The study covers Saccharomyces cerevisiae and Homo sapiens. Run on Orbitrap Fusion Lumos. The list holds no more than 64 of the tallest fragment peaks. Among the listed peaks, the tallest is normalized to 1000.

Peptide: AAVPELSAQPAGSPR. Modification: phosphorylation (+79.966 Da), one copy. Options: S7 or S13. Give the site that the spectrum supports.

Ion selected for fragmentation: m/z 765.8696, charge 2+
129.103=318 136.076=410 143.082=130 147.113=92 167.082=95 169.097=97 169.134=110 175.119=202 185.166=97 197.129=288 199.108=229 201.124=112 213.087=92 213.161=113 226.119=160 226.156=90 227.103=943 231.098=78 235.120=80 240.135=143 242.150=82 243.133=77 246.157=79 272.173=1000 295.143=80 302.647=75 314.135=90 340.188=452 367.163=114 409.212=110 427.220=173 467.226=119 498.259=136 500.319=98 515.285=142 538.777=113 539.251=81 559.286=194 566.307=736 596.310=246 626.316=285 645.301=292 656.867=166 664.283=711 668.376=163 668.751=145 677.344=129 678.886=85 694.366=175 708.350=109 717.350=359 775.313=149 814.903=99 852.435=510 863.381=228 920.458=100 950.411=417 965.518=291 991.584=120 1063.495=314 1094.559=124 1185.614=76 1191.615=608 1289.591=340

It is on S13, making the peptide AAVPELSAQPAGS[+79.9663]PR. ion(s): y6 at 664.283 and y8 at 863.381 | fits: S13 | does not fit: S7.

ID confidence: 99%
Ion assignments: b2 (143.08) | internal PA (169.10) | internal VP-CO (169.13) | y1 (175.12) | internal VP (197.13) | internal PE-CO (199.11) | internal LS (201.12) | internal QP (226.12) | internal PE (227.10) | b3 (242.15) | internal EL (243.13) | y2 (272.17) | internal PEL (340.19) | internal PELS (427.22) | internal PELSA (498.26) | y6-H3PO4 (566.31) | y12-H3PO4^2+ (596.31) | internal PELSAQ (626.32) | y12^2+ (645.30) | y6 (664.28) | y7-H3PO4 (694.37) | y7-NH3 (775.31) | y9-H3PO4 (852.44) | y8 (863.38) | y9 (950.41) | y10-H3PO4 (965.52) | y10 (1063.50) | y11-H3PO4 (1094.56) | y12-H3PO4 (1191.62) | y12 (1289.59)